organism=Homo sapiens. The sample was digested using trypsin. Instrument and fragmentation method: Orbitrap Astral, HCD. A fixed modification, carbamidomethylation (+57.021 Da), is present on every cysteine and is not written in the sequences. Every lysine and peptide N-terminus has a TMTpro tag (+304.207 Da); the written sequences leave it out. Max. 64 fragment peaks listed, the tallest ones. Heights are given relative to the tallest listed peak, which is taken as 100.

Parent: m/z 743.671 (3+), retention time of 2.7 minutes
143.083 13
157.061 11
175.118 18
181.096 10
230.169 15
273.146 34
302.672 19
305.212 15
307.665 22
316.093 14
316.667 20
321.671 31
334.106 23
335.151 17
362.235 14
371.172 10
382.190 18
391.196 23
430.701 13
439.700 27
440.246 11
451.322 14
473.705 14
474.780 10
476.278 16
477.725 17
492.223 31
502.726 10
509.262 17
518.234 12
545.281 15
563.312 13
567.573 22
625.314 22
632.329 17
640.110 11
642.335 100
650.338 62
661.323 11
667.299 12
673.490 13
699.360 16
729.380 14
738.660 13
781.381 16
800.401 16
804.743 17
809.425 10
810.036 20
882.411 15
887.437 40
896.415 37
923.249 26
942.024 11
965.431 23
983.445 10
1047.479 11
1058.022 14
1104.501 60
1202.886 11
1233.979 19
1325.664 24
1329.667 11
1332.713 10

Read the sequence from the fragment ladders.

At charge 3+, a precursor m/z of 743.671 gives a neutral mass of 2227.991 Da.

y ions, from the C-terminus, starting at water plus a proton (19.018):
y1 175.118: +156.100 = R
y2 335.151: +160.033 = C(+57.02)
y4 545.281: +210.130 = a gap, perhaps L/I + P
y5 642.335: +97.054 = P
y7 800.401: +158.066 = a gap, perhaps A + S, or G + T
y8 887.437: +87.036 = S
y9 1047.479: +160.042 = C(+57.02)
y10 1104.501: +57.022 = G
Final y -> MH+: 1124.50 = a gap, left open

b ladder, starting at 1.007 for a proton, read from the N-terminus:
b1 362.235: +361.228 = G with the terminal +304.21
b2 476.278: +114.043 = N
b3 563.312: +87.034 = S
b4 650.338: +87.026 = S
b5 781.381: +131.043 = M
b6 896.415: +115.034 = D
b7 983.445: +87.030 = S

Joining the ladders at b 983.445 and y 1104.501: 142.06 = maybe A + A

These steps get as far as GNSSMDS[gap 142.06]GCS[gap 158.066]P[gap 210.130]CR, leaving the gaps open.

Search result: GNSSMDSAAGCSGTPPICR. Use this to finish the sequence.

142.06: AA, 142.074 by calculation
158.066: GT, 158.069 by calculation
210.130: PI, 210.137 by calculation
Its calculated mass is 2227.994 Da, and the precursor gives 2227.991.

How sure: very high, 99%
Ion assignments: int AA = 143.083; y1 = 175.118; y4++ = 273.146; whole tag = 305.212; int SMD-H2O = 316.093; y5++ = 321.671; int SMD = 334.106; y2 = 335.151; b1 = 362.235; int PIC = 371.172; b2 = 476.278; y4 = 545.281; b3 = 563.312; y5-NH3 = 625.314; b4-H2O = 632.329; y5 = 642.335; b4 = 650.338; y13++ = 667.299; b5 = 781.381; y7 = 800.401; y8 = 887.437; b6 = 896.415; b7-H2O = 965.431; b7 = 983.445; y9 = 1047.479; y10 = 1104.501